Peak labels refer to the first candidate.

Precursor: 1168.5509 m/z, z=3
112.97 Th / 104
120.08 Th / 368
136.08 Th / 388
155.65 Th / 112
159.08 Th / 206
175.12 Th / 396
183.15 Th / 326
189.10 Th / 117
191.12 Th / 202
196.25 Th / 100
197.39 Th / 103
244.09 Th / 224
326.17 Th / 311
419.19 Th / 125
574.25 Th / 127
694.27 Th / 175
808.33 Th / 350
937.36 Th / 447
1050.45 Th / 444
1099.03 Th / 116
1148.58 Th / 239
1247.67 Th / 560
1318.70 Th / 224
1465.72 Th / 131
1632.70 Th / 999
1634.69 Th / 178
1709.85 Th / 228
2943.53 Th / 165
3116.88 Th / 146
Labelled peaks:
ion	m/z
y1 +R	175.12
y3 +ED	419.19
y6 +GSM	694.27
y7 +N	808.33
y8 +E	937.36
y9 +L	1050.45
y14	1632.70
b2 +SA	159.08
b11	1148.58
b12 +V	1247.67
b13 +A	1318.70
b20 2+	1099.03
internal-EN	244.09
internal-PLD	326.17
immonium F	120.08
immonium Y	136.08
Assignment: SALDGNLLNHLVAFENYPLDQELENGSMEDR 90%
Mods: none; Formula: C150H231N41O54S; Monoisotopic mass: 3502.6311 Da; Matched intensity: 73%; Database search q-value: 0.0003; From protein: Surfactin synthase subunit 2 (srfAB, Q04747); Residues: 340-370; Organism: Bacillus subtilis; Residues the ladder does not order: S1-A2, L3-L11, F14-Y17, P18-D20, Q21-E22, G26-M28, E29-D30

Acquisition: Sample from Bacillus subtilis subsp. subtilis str. 168. The sample: strain: 168. Proteins were proteolysed with trypsin. Acquired on Q Exactive.